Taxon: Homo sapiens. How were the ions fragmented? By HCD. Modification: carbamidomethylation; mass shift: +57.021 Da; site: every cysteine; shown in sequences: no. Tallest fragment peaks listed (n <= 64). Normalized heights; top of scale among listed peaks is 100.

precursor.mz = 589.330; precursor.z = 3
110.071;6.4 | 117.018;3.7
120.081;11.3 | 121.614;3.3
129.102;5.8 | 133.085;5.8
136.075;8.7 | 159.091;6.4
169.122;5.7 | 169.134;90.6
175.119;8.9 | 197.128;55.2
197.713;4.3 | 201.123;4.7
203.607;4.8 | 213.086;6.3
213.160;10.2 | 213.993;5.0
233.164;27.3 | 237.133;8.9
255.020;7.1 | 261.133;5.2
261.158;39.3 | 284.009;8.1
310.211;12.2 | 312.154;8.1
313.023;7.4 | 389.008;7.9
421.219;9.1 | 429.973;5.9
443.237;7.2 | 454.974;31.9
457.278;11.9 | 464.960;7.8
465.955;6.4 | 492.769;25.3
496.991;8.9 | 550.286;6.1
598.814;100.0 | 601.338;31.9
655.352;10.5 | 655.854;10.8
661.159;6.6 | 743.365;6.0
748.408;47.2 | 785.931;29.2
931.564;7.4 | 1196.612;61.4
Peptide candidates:
1. PVLFIPDVHFANLQR: 0.99
Theoretical neutral mass: 1764.9675 Da
Share of listed intensity explained: 74%
Backbone bonds with an ion: 10 of 14
Order taken from the database: P1-V2, A11-Q14
Assignments:
ion	m/z
imm(H)	110.07
imm(F)	120.08
a(2)	169.13
y(1)	175.12
b(2)	197.13
internal PD	213.09
internal VL	213.16
internal LF-CO	233.16
internal VH	237.13
internal LF	261.16
b(3)	310.21
internal PDV	312.15
y(7)++	443.24
b(4)	457.28
y(8)++	492.77
y(9)++	550.29
y(10)++	598.81
y(5)	601.34
y(11)++	655.35
y(11)++ isotope	655.85
y(6)	748.41
y(10)	1196.61